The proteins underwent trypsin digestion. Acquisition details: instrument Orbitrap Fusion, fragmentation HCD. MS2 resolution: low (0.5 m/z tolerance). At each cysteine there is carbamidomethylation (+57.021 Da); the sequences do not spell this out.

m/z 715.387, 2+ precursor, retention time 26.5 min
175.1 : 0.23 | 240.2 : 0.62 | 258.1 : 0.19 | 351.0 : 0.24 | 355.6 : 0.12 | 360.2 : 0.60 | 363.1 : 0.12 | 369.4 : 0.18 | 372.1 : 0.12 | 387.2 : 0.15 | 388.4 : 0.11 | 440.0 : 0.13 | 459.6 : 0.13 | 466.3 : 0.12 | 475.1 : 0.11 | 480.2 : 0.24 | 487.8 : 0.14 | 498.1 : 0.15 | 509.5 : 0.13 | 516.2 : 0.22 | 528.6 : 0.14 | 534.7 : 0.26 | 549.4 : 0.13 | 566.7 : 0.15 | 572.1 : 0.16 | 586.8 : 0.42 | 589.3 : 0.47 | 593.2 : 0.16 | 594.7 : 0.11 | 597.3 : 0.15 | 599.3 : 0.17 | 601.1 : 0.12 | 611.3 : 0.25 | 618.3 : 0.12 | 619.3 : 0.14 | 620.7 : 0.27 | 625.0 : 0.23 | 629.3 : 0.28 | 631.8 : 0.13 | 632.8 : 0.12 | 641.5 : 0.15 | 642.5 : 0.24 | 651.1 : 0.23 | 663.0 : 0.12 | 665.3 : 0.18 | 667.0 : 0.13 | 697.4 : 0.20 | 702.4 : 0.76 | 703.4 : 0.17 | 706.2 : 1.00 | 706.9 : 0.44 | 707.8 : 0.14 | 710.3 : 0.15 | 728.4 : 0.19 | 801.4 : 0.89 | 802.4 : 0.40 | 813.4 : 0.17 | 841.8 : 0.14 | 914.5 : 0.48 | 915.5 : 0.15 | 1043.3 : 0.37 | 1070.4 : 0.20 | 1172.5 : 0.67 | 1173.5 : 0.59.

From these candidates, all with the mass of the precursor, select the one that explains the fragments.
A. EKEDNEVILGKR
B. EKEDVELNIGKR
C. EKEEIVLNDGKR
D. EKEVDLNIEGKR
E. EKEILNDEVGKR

Which one? C, EKEEIVLNDGKR. The b and y ions that match come to 9 for A, 11 for B, 18 for C, 10 for D and 11 for E.

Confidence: almost certain, 99%
Labelled peaks:
y1 175.1
y3 360.2
y4 475.1
y5 589.3
y6 702.4
y7 801.4
y8 914.5
y9 1043.3
y10 1172.5
y10^2 586.8
y11^2 651.1
b2 258.1
b3 387.2
b4 516.2
b5 629.3
b6 728.4
b9 1070.4
b2-H2O 240.2
b4-H2O 498.1
b5-H2O 611.3
b6-H2O 710.3
parent-H2O^2 706.2
y6 iso1 703.4
y7 iso1 802.4
y8 iso1 915.5
y10 iso1 1173.5